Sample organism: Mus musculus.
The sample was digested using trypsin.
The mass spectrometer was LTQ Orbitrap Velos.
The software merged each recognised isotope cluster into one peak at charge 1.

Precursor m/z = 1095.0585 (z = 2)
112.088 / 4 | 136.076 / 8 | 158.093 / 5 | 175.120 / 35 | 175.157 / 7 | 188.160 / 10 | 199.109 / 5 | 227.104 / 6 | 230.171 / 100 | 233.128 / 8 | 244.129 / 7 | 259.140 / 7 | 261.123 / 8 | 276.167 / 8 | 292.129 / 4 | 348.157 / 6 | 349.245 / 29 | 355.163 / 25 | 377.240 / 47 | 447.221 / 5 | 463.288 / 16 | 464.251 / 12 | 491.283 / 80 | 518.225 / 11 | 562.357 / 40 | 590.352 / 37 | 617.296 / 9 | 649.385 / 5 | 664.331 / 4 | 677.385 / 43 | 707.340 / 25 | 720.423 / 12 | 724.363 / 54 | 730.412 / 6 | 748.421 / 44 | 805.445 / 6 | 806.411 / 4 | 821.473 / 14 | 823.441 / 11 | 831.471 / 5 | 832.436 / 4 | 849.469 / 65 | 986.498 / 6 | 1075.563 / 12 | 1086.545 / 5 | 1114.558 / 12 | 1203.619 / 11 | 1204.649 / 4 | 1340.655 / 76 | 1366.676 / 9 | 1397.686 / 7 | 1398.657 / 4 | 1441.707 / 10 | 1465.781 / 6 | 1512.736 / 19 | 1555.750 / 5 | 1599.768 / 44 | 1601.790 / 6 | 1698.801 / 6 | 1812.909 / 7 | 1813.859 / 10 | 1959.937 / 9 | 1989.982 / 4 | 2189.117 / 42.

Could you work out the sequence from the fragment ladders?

The precursor is at m/z 1095.0585, its charge is 2+, and its neutral mass is 2188.102 Da.

Series: y; read from: C-terminus; start: water plus a proton (19.018):
y1 175.120: +156.102 = R
y2 276.167: +101.047 = T
y4 464.251: +188.084 = a gap that fits S + T (order open)
y6 724.363: +260.112 = a gap that fits L/I + M(+15.99), or P + Y (order open)
y7 823.441: +99.078 = V
y8 986.498: +163.057 = Y
y9 1114.558: +128.060 = Q
y11 1340.655: +226.097 = a gap that fits E + P (order open)
y12 1441.707: +101.052 = T
y13 1512.736: +71.029 = A
y14 1599.768: +87.032 = S
How far from the last y ion to MH+? 589.34 = a gap, not read here

The b ladder begins at 1.007 (a proton) and is read from the N-terminus:
b1 377.240: +376.233 = F with the terminal +229.16
b2 491.283: +114.043 = N
b3 590.352: +99.069 = V
b4 677.385: +87.033 = S
b5 748.421: +71.036 = A
b6 849.469: +101.048 = T
b8 1075.563: +226.094 = a gap that fits E + P (order open)
b9 1203.619: +128.056 = Q
b10 1366.676: +163.057 = Y
b ion 1812.909: +446.233 = a gap, not read here
Taking water and the last b ion from MH+ leaves 358.19 = a gap, not read here

From b 1812.909, y 464.251 and the neutral mass: 87.04 = S
From b 1812.909, y 276.167 and the neutral mass: 101.04 = T

Combined: [TMT6plex]-FNVSAT<gap 226.094>QYV<gap 260.112>STTR. These steps give only the mass of each gap.

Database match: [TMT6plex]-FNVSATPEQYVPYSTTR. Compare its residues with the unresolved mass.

226.094 Da is PE, whose residues add up to 226.095.
260.112 Da is PY, whose residues add up to 260.116.
Whole peptide: calculated 2188.100 Da, measured 2188.102.

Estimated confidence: near certain
Peak identities: immonium R-NH3 (112.088); immonium Y (136.076); y1-NH3 (158.093); y1 (175.120); int(TP) (199.109); int(PE) (227.104); intact tag (230.171); int(PY-CO) (233.128); y2-NH3 (259.140); int(PY) (261.123); y2 (276.167); int(QY) (292.129); int(PYS) (348.157); a1 (349.245); int(PEQ) (355.163); b1 (377.240); y4-NH3 (447.221); a2 (463.288); y4 (464.251); b2 (491.283); int(PEQY) (518.225); a3 (562.357); b3 (590.352); int(PEQYV) (617.296); a4 (649.385); b4 (677.385); y6-NH3 (707.340); a5 (720.423); y6 (724.363); b5-H2O (730.412); b5 (748.421); y7-NH3 (806.411); a6 (821.473); y7 (823.441); b6-NH3 (832.436); b6 (849.469); y8 (986.498); b8 (1075.563); p-NH3²⁺ (1086.545); y9 (1114.558); b9 (1203.619); y11 (1340.655); b10 (1366.676); y12 (1441.707); y13 (1512.736); y14 (1599.768); b14 (1812.909); p (2189.117)